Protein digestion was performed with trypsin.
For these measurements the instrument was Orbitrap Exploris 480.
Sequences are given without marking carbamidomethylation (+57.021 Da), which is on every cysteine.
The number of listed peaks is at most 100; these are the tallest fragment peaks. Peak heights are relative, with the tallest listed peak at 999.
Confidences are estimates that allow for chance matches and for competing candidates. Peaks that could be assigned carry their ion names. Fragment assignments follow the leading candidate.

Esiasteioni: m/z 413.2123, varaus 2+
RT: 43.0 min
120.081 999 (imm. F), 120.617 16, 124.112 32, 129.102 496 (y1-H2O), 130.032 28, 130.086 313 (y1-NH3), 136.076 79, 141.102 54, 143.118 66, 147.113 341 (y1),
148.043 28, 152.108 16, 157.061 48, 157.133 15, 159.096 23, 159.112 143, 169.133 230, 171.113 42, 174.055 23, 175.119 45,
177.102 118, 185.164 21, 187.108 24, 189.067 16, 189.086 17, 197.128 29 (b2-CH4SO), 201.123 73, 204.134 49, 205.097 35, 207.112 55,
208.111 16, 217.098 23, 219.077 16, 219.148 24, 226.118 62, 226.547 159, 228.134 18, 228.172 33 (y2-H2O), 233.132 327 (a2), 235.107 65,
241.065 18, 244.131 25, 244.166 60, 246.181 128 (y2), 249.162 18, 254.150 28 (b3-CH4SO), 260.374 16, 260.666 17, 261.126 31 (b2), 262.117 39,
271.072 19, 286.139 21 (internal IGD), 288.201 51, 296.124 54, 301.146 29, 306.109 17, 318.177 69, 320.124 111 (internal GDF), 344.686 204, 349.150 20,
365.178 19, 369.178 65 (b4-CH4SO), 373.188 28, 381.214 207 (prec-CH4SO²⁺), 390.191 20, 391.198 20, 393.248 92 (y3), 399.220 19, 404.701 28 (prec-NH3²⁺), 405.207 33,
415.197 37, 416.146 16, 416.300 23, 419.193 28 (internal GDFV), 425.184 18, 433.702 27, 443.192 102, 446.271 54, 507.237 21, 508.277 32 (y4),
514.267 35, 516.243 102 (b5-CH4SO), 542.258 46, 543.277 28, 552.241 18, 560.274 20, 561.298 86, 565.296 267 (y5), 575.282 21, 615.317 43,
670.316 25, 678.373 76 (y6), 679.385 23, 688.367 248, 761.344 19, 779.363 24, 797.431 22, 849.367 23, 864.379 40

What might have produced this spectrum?
M(ox)IGDFVK
Reliability: near certain, 99%